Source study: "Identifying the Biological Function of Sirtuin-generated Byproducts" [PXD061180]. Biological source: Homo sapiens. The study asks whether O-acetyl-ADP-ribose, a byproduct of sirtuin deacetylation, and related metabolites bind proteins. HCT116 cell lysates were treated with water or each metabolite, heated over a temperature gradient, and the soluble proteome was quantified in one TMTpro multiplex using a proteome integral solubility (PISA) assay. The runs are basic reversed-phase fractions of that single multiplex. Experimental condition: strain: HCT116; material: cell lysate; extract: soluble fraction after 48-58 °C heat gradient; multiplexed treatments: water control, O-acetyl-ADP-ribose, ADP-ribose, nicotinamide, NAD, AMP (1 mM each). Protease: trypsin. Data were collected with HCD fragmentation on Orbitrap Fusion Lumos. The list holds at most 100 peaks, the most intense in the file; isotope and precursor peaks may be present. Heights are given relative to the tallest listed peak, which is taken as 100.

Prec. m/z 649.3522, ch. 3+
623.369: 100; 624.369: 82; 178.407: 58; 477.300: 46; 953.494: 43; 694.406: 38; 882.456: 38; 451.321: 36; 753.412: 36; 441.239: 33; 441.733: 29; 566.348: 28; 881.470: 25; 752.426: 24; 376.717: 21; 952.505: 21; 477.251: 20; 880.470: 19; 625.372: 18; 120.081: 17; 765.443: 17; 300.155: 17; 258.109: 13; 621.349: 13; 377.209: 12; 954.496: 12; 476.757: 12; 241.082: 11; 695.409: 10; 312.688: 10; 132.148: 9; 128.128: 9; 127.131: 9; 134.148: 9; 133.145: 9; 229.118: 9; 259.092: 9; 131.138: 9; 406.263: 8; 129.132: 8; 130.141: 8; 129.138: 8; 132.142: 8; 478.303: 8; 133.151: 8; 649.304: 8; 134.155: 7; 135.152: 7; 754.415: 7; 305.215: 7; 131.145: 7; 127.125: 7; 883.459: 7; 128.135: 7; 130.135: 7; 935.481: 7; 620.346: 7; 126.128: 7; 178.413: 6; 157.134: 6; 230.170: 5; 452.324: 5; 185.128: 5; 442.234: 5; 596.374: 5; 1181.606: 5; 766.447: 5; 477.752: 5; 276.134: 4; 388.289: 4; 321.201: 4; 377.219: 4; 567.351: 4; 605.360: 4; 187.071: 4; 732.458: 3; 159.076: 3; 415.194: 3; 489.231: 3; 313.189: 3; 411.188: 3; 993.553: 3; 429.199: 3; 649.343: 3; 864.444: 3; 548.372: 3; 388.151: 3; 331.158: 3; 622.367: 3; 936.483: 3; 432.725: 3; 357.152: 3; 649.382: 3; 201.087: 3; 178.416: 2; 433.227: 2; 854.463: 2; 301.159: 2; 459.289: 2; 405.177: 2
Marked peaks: 451.321 = y1; 566.348 = y2; 623.369 = y3; 694.406 = y4; 765.443 = y5; 880.470 = y6; 993.553 = y7; 406.263 = b1; 477.300 = b2; 753.412 = b4; 882.456 = b5; 953.494 = b6; 1181.606 = b8; 605.360 = y3-H2O; 459.289 = b2-H2O; 864.444 = b5-H2O; 935.481 = b6-H2O; 596.374 = a3; 854.463 = a5; 157.134 = int. AL-CO; 159.076 = int. DA-CO; 185.128 = int. AL; 187.071 = int. DA; 201.087 = int. EA; 229.118 = int. LD; 241.082 = int. Q(+0.98)E-H2O; 258.109 = int. DAA; 259.092 = int. Q(+0.98)E; 300.155 = int. ALD; 429.199 = int. EALD; 120.081 = imm(F); 305.215 = intact tag; 126.128 = reporter ion; 127.125 = reporter ion; 127.131 = reporter ion; 128.128 = reporter ion; 128.135 = reporter ion; 129.132 = reporter ion; 129.138 = reporter ion; 130.135 = reporter ion; 130.141 = reporter ion; 131.138 = reporter ion; 131.145 = reporter ion; 132.142 = reporter ion; 132.148 = reporter ion; 133.145 = reporter ion; 133.151 = reporter ion; 134.148 = reporter ion; 134.155 = reporter ion; 135.152 = reporter ion; 301.159 = int. ALD 13C; 452.324 = y1 13C; 478.303 = b2 13C; 567.351 = y2 13C; 624.369 = y3 13C; 625.372 = y3 13C2; 695.409 = y4 13C; 754.415 = b4 13C; 766.447 = y5 13C; 883.459 = b5 13C; 936.483 = b6-H2O 13C; 954.496 = b6 13C
Best match: (+304.21)-TAFQ(+0.98)EALDAAGDK(+304.21) (prob. 95%)
Mods: a TMTpro tag on the N-terminus, deamidation on Q4 and a TMTpro tag on K13
Monoisotopic mass: 1945.0290 Da
Precursor mass error: +3.0 ppm
Protein match: Thioredoxin (TXN, P10599)
Location: 9-21
Taxon: Homo sapiens